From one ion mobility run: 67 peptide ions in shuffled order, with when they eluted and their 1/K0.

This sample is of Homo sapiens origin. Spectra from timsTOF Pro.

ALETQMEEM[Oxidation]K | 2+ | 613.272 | 27.7 min | 0.882
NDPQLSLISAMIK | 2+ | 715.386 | 82.9 min | 0.990
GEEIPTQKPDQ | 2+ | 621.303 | 26.8 min | 0.900
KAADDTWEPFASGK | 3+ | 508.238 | 44.4 min | 0.772
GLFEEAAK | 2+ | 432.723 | 36.3 min | 0.784
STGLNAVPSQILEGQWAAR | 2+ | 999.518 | 79.4 min | 1.142
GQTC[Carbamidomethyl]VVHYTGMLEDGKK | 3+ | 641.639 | 38.1 min | 0.892
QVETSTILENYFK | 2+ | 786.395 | 73.3 min | 1.031
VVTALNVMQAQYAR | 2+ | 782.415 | 60.8 min | 1.028
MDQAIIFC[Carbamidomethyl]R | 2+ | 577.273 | 52.9 min | 0.890
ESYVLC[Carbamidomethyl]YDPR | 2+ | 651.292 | 50.2 min | 0.952
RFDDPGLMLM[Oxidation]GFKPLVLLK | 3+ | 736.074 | 91.7 min | 1.047
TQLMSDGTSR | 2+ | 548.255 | 22.9 min | 0.854
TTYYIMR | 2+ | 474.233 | 39.8 min | 0.820
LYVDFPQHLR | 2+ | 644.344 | 54.7 min | 0.965
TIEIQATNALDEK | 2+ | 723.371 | 50.1 min | 0.998
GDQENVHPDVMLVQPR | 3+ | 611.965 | 48.0 min | 0.791
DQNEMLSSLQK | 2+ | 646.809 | 46.4 min | 0.953
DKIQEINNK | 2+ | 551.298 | 15.4 min | 0.850
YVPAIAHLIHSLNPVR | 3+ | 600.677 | 73.0 min | 0.884
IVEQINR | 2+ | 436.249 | 23.6 min | 0.776
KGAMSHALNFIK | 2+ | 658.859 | 35.6 min | 0.965
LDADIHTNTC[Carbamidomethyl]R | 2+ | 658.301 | 25.2 min | 0.927
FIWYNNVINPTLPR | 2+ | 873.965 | 83.4 min | 1.087
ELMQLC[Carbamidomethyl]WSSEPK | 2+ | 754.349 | 64.0 min | 1.013
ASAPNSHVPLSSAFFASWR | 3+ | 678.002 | 73.1 min | 0.873
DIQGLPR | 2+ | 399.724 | 35.5 min | 0.764
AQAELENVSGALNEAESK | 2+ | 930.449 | 55.0 min | 1.107
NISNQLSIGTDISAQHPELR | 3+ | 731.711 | 59.6 min | 0.962
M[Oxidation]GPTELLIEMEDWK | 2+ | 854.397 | 89.7 min | 1.080
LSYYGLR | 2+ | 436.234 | 42.5 min | 0.792
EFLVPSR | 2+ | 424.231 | 42.6 min | 0.800
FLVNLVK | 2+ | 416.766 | 59.3 min | 0.771
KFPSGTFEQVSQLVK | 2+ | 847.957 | 64.4 min | 1.095
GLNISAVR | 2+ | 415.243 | 37.7 min | 0.783
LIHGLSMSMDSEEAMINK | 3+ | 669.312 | 61.8 min | 0.870
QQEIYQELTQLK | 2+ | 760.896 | 64.2 min | 1.040
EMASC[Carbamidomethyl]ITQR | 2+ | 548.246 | 26.6 min | 0.864
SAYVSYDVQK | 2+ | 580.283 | 33.9 min | 0.893
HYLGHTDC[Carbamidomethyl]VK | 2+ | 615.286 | 14.3 min | 0.947
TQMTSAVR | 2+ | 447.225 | 17.4 min | 0.769
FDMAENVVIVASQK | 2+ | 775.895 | 67.5 min | 1.028
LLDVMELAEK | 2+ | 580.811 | 71.7 min | 0.882
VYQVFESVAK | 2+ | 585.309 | 50.0 min | 0.904
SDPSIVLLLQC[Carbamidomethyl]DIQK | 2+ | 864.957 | 65.0 min | 1.101
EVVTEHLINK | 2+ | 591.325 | 33.5 min | 0.883
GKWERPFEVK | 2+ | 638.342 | 31.3 min | 0.925
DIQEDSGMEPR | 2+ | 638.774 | 32.7 min | 0.910
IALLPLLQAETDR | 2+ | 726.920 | 88.3 min | 1.005
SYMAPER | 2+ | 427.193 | 20.9 min | 0.778
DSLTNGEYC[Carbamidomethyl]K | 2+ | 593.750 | 27.4 min | 0.884
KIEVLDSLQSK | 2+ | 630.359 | 44.1 min | 0.940
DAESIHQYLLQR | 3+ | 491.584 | 48.2 min | 0.759
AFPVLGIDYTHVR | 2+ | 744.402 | 67.4 min | 1.063
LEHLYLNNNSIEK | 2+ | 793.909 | 41.3 min | 1.050
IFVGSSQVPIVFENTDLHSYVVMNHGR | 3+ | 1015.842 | 80.2 min | 1.195
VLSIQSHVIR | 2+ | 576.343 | 37.9 min | 0.920
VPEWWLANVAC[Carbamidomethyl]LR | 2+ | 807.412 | 89.4 min | 1.097
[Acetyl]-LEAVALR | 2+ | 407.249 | 26.0 min | 0.790
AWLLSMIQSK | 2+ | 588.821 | 79.5 min | 0.937
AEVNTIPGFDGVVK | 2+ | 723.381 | 63.0 min | 0.994
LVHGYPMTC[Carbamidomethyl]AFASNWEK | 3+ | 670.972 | 60.8 min | 0.867
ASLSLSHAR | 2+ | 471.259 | 19.5 min | 0.842
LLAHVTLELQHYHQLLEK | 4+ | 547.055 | 61.0 min | 0.817
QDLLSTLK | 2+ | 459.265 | 51.8 min | 0.828
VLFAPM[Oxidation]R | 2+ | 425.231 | 38.1 min | 0.771
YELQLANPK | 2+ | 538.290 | 43.8 min | 0.875